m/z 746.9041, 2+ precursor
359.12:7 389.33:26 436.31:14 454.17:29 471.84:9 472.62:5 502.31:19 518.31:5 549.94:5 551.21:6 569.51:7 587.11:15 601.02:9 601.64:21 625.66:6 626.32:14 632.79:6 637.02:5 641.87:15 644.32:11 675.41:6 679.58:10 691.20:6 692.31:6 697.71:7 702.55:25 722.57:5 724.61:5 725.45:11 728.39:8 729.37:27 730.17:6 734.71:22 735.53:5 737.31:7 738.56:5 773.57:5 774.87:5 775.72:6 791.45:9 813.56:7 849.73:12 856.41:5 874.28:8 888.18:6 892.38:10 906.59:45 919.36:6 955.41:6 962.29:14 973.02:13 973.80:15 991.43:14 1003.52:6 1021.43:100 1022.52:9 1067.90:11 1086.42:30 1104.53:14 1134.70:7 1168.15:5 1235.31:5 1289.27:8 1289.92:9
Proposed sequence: GTVTIDGFTVINAGK
Match confidence: almost certain, 99%
Modified residues: none | Chemical formula: C66H109N17O22 | Monoisotopic mass: 1491.7933 Da | Bond coverage: 9 of 14 | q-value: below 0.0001 | Precursor neutral mass: 1491.794 Da
Interpreted peaks:
ion	m/z
b4	359.12
y4	389.33
b5-H2O	454.17
y5	502.31
b6	587.11
b7-H2O	626.32
b7	644.32
y7	702.55
b8-H2O	773.57
b8	791.45
y8	849.73
b9	892.38
y9	906.59
b10	991.43
y10-H2O	1003.52
y10	1021.43
y10 M+1	1022.52
b11-H2O	1086.42
b11	1104.53
y11	1134.70
b13	1289.92

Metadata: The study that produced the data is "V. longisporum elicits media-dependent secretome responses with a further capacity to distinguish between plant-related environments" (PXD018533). The sample analysed here came from Verticillium longisporum. Digestion was done with trypsin. Peptides were fragmented with CID and the spectra were recorded on LTQ Orbitrap Velos. Expect fragment mass errors of up to 0.5 m/z.